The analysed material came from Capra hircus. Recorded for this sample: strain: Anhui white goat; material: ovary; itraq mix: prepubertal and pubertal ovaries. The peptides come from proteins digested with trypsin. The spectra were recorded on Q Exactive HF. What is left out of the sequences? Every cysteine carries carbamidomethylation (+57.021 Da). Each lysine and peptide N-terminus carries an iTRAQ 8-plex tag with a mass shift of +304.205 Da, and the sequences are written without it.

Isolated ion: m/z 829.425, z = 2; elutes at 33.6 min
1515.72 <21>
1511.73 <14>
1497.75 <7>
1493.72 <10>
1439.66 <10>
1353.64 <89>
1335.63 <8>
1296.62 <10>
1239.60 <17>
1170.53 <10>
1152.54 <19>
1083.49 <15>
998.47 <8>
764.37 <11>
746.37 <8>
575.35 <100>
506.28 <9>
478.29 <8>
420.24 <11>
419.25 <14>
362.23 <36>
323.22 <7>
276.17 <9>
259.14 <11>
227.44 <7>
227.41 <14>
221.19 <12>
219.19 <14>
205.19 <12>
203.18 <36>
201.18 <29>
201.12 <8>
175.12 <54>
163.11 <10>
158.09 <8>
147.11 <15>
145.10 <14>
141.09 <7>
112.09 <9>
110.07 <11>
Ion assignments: [(175.12, "y1 +R"), (276.17, "y2 +T"), (575.35, "y5 +SLV"), (1239.60, "y13"), (1296.62, "y14 +G"), (362.23, "b1 +G"), (419.25, "b2 +G"), (506.28, "b3 +S"), (764.37, "b7"), (1083.49, "b10 +FGD"), (1170.53, "b11 +S"), (158.09, "y1-NH3"), (259.14, "y2-NH3"), (746.37, "b7-H2O"), (1152.54, "b11-H2O"), (478.29, "a3"), (201.12, "SL internal"), (112.09, "immonium R-NH3")]
Call: GGSGGGSFGDSLVTR
Reliability: 99%
Elemental formula: C62[13C]7H112N21[15N]O25
Calculated monoisotopic mass: 1656.8374 Da
Share of listed intensity explained: 49%
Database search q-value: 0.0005
Observed mass: 1656.835 Da
Residues the ladder does not order: G4-S7, F8-D10, L12-V13